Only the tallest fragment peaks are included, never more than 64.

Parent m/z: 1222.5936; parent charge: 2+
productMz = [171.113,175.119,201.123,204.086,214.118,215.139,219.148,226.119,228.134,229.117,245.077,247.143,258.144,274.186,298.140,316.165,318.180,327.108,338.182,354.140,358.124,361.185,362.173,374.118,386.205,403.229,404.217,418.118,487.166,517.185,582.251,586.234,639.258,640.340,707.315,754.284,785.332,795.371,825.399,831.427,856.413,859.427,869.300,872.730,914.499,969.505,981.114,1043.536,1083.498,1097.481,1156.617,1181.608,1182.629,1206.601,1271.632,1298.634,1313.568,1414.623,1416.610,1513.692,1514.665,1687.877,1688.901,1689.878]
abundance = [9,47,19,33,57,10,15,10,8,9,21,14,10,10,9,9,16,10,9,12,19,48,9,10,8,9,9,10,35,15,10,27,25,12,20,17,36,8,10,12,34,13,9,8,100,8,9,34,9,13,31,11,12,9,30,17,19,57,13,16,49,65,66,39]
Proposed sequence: VNFVETENTLDNVISEHVEQK, 90%
Mods: none
Elemental formula: C105H166N28O39
Share of listed intensity explained: 15%
Bond coverage: 7 of 20
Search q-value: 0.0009
Observed mass: 2443.173 Da
Residues the ladder does not order: V1-N2, V4-D11, N12-V13, S15-E16, H17-V18, E19-K21
Ion assignments: 214.118 -> b2; 361.185 -> b3; 856.413 -> y7; 1182.629 -> y10; 640.340 -> y5; 258.144 -> y2-17; 404.217 -> y3; 969.505 -> y8; 386.205 -> y3-18

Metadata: The sample derives from Schistosoma mansoni. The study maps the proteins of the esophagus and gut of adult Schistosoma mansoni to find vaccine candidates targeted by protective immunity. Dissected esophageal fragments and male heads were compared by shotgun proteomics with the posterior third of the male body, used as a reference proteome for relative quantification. Protease: trypsin.